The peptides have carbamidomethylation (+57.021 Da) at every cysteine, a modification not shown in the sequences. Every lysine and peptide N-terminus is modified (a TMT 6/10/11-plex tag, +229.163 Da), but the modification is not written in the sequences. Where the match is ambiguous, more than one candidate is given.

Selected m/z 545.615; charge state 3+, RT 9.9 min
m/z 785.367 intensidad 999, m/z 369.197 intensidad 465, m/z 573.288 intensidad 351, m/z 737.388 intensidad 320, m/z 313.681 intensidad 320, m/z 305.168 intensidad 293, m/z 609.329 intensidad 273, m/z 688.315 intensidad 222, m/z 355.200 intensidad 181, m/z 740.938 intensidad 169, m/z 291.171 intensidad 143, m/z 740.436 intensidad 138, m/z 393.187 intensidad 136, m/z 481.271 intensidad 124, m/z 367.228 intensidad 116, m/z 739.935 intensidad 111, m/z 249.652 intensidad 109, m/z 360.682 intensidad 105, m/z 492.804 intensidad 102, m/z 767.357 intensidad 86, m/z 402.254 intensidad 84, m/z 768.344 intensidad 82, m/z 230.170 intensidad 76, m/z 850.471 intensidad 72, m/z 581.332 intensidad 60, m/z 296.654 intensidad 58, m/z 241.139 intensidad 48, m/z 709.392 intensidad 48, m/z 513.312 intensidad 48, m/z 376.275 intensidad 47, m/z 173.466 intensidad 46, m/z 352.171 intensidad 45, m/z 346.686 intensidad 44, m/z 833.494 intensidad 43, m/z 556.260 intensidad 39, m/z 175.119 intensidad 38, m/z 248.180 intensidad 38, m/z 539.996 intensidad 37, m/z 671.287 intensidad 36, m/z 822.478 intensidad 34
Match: HNQQIPN[Deamidated]NHFR
Estimated probability: 98%
Other candidates: none found
Modified residues: deamidation on N7 | Calculated monoisotopic mass: 1633.8276 Da | Intensity explained: 69% | Bonds covered: 8 of 10 | From protein: 60S ribosomal protein L13 (CTHT_0045000, G0S992) | Location: 5-15 | Species: Chaetomium thermophilum | Measured neutral mass: 1633.823 Da | Order taken from the database: N8-F10
Matched peaks:
175.119: y1
230.170: cleaved tag
241.139: b2++
296.654: b3-NH3++
305.168: b3++
360.682: b4-NH3++
367.228: b1
369.197: b4++
393.187: y6++
481.271: b2
556.260: y4-NH3
573.288: y4
581.332: a3
609.329: b3
671.287: y5-NH3
688.315: y5
709.392: a4
737.388: b4
768.344: y6-NH3
785.367: y6
822.478: a5
850.471: b5

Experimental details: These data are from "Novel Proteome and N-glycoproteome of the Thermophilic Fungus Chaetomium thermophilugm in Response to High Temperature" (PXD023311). Derived from Thermochaetoides thermophila. Sample conditions: strain: CGMCC 3.17990; material: mycelium; medium: CCM medium; time: 3 days growth; temperature: 30, 50 and 55 °C mixed in one TMT set; fraction: 17. Proteins were proteolysed with trypsin. The spectra come from Q Exactive Plus, and fragmentation was by HCD.